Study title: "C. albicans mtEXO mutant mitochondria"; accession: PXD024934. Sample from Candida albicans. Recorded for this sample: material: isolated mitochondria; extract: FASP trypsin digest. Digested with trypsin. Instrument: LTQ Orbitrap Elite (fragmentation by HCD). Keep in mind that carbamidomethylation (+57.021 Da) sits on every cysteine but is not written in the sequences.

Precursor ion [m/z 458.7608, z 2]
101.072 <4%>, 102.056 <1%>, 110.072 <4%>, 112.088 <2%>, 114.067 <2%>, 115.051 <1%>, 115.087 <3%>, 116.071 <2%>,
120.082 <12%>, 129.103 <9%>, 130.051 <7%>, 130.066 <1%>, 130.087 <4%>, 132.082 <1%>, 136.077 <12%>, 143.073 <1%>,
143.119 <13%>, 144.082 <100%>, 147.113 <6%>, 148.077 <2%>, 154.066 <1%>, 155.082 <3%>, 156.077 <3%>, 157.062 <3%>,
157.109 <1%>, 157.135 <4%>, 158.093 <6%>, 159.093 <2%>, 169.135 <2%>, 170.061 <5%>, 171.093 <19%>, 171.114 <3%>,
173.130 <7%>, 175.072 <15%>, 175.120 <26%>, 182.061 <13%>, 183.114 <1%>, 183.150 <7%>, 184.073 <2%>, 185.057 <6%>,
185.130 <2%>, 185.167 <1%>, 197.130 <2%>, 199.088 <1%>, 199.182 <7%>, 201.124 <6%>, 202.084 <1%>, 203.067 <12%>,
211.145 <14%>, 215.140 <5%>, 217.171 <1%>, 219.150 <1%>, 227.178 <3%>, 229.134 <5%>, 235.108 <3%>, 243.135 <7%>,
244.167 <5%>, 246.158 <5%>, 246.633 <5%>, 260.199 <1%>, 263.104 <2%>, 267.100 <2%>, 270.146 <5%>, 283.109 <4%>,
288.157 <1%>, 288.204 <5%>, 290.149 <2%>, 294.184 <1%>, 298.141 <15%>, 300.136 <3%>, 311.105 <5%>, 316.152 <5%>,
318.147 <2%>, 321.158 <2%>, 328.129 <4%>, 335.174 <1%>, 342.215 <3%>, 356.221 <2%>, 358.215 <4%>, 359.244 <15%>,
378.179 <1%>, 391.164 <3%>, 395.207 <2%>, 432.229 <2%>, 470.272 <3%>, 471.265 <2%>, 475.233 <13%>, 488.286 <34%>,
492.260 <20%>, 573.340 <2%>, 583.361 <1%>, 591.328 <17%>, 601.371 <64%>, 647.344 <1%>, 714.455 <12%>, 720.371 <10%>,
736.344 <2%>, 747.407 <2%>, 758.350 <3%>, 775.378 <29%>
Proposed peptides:
- DSILELAR, probability 99%
Mods: none | Theoretical neutral mass: 915.5025 Da | Matched intensity: 33% | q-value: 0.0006 | Protein's organism: Candida albicans
Peaks accounted for: immonium E 102.056; immonium R-17 112.088; y1-18 157.109; y1-17 158.093; a2 175.072; y1 175.120; b2-18 185.057; b2 203.067; y2-17 229.134; y2 246.158; a3 288.157; b3-18 298.141; b3 316.152; y3-17 342.215; int ILE 356.221; y3 359.244; y4-18 470.272; y4 488.286; y5-18 583.361; y5 601.371; y6 714.455